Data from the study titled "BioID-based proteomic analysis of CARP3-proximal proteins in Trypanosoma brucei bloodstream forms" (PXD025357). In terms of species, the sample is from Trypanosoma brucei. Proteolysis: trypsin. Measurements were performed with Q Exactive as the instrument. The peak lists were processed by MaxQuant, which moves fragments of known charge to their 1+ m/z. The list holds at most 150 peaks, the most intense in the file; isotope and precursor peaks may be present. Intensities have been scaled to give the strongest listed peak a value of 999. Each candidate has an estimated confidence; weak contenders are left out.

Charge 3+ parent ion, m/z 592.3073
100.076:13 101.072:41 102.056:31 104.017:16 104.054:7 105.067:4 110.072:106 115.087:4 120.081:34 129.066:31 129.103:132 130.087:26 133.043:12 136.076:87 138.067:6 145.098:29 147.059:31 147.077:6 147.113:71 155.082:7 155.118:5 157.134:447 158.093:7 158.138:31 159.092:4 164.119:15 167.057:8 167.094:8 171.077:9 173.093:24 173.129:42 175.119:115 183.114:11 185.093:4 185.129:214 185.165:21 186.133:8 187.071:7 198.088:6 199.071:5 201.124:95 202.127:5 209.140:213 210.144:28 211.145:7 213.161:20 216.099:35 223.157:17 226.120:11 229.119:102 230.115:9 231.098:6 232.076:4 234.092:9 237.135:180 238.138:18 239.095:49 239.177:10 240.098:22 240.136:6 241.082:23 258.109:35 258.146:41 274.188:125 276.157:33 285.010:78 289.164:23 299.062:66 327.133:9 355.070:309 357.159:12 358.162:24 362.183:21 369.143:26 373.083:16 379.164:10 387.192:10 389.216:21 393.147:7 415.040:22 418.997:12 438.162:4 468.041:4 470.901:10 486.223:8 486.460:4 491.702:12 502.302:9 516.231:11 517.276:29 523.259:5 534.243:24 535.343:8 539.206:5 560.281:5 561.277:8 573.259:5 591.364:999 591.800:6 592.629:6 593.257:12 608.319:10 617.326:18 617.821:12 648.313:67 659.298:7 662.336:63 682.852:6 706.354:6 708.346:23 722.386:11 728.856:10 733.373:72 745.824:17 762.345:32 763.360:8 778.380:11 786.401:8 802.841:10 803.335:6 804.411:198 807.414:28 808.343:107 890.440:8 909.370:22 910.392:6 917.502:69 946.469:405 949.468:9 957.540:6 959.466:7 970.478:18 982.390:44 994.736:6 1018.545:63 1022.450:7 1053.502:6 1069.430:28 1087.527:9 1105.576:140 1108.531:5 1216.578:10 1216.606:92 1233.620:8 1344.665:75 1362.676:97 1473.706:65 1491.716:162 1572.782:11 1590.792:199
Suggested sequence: AIVEEQSTIAAKEEEK (0.99)
Modifications: none
Chemical formula: C75H127N19O30
Bonds covered: 13 of 15
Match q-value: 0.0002
Protein's organism: Trypanosoma brucei
Measured neutral mass: 1773.900 Da
Stretches of unproven order: A1-I2
Fragment matches: 147.113 y1, 276.157 y2, 534.243 y4, 662.336 y5, 733.373 y6, 804.411 y7, 917.502 y8, 1018.545 y9, 1105.576 y10, 617.326 y11++, 1362.676 y12, 1491.716 y13, 1590.792 y14, 185.129 b2, 129.103 y1-H2O, 130.087 y1-NH3, 258.146 y2-H2O, 387.192 y3-H2O, 516.231 y4-H2O, 786.401 y7-H2O, 1216.606 y11-NH3, 608.319 y11-H2O++, 1344.665 y12-H2O, 1473.706 y13-H2O, 1572.782 y14-H2O, 157.134 a2, 185.165 internal IV-CO, 198.088 internal QS-H2O, 201.124 internal VE-CO, 213.161 internal IV, 216.099 internal QS, 229.119 internal VE, 230.115 internal EQ-CO, 240.098 internal EQ-H2O, 258.109 internal EQ, 358.162 internal VEE, 486.223 internal VEEQ, 101.072 immonium Q, 102.056 immonium E, 158.138 a2 iso1, 186.133 b2 iso1, 202.127 internal VE-CO iso1